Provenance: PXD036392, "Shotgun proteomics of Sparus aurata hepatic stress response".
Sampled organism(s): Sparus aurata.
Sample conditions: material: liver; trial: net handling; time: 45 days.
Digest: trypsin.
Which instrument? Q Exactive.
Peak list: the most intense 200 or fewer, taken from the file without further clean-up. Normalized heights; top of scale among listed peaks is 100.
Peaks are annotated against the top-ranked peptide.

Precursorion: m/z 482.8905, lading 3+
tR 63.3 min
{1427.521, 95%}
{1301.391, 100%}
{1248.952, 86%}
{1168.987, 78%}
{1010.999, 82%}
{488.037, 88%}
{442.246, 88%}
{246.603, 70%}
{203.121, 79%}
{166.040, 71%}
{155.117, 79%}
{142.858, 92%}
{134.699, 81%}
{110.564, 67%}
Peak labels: 203.121 = y3++ +VMR
Candidate sequences: {"FEDFSISSEVMR": "about even"}
Observed mass: 1445.650 Da